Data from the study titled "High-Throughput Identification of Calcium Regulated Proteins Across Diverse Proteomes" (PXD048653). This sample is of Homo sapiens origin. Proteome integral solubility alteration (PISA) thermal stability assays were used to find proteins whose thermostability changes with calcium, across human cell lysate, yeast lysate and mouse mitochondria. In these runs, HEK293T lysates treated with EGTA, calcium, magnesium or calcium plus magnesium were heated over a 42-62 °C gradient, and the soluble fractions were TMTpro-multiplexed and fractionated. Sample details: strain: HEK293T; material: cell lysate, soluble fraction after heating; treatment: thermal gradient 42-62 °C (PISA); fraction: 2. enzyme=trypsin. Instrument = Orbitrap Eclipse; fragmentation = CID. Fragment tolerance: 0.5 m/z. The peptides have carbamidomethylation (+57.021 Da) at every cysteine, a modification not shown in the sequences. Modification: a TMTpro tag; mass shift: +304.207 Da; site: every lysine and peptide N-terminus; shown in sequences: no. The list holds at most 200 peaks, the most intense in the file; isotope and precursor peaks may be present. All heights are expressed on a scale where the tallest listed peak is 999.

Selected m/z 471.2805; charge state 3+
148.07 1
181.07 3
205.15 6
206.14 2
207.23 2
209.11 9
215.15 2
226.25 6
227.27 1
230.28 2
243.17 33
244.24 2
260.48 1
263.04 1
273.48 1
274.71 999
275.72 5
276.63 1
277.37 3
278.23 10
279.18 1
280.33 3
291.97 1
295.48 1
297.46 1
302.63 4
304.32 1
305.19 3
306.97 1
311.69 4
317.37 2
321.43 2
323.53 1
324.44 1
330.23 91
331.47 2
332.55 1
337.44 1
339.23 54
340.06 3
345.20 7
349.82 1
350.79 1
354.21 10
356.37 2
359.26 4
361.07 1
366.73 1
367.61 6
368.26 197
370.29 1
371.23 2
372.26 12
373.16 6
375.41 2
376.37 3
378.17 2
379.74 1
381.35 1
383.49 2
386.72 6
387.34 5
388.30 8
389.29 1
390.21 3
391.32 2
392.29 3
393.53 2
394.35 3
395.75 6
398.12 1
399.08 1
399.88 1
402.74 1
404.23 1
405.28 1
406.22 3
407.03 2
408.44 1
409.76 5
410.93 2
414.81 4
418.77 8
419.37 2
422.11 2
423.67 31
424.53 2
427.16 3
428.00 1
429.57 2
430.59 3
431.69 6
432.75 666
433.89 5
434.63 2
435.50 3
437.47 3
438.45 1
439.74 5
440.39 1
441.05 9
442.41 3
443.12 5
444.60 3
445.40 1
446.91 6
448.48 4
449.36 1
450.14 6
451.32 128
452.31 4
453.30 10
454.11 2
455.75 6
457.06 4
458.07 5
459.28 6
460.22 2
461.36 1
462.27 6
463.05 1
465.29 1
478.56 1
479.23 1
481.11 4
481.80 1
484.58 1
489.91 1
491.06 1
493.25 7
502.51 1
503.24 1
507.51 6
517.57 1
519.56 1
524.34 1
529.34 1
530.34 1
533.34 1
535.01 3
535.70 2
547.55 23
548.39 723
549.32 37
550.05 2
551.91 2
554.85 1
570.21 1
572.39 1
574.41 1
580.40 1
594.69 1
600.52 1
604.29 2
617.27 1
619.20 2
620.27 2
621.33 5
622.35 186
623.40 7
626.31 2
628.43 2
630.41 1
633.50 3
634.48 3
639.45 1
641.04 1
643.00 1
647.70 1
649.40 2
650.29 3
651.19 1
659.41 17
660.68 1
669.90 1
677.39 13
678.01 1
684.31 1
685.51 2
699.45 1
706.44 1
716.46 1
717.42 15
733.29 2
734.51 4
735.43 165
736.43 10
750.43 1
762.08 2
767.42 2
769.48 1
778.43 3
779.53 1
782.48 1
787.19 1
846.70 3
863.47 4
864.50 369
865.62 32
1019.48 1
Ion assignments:
274.71,y2++
330.23,y3-H2O++
339.23,y3++
368.26,b4++
423.67,b5-H2O++
432.75,b5++
451.32,y1
452.31,y1 13C
548.39,y2
549.32,y2 13C
622.35,b3
623.40,b3 13C
735.43,b4
736.43,b4 13C
864.50,b5
865.62,b5 13C
Match: TSEIEPK (confidence 0.98)
Modified residues: only the fixed ones
Precursor mass error: -1.3 ppm
Matched intensity: 87%
Cleavages seen: 4 of 6
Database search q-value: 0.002
Protein's organism: Homo sapiens